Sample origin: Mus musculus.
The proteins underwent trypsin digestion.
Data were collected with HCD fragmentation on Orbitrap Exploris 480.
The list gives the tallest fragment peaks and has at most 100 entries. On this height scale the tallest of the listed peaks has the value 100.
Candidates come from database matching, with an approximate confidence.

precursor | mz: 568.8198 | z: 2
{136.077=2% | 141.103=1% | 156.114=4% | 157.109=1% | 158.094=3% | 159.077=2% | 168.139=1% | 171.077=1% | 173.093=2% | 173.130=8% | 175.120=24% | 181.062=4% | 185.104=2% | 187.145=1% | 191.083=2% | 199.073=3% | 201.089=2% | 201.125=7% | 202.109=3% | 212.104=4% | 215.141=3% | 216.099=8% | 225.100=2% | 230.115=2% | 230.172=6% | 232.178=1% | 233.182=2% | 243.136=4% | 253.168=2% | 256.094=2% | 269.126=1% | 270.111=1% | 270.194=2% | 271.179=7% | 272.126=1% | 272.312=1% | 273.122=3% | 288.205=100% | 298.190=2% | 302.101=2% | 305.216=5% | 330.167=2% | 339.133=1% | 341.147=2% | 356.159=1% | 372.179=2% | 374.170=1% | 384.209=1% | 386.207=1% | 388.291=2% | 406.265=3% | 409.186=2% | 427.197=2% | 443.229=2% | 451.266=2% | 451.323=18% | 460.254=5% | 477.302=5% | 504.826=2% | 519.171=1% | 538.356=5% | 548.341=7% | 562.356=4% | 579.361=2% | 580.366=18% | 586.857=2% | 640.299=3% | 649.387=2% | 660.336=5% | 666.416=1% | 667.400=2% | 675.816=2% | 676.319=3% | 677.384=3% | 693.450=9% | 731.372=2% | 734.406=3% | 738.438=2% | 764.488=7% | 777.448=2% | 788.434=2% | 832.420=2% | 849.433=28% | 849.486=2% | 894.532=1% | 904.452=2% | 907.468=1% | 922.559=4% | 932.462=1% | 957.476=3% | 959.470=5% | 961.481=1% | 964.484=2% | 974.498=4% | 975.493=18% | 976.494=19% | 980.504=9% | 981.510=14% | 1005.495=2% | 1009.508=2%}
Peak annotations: 175.120 (y1 +R), 288.205 (y2 +I), 460.254 (y4 +GD), 660.336 (y6 +AE), 731.372 (y7 +A), 406.265 (b1 +[TMTpro]-T), 477.302 (b2 +A), 548.341 (b3 +A), 677.384 (b4 +E), 734.406 (b5 +G), 849.433 (b6 +D), 157.109 (y1-18), 158.094 (y1-17), 270.194 (y2-18), 271.179 (y2-17), 386.207 (y3-17), 443.229 (y4-17), 649.387 (a4), 272.126 (int. AAE), 302.101 (int. EGD), 305.216 (tag ion)
Best candidate: [TMTpro]-TAAEGDIR (very high, 99%)
Elemental formula: C41[13C]7H82N12[15N]2O17 | Theoretical neutral mass: 1135.6158 Da | Precursor mass error: +8.1 ppm | Matched intensity: 42% | Backbone bonds with an ion: 7 of 7 | Organism: Mus musculus | Measured neutral mass: 1135.625 Da | Stretches of unproven order: none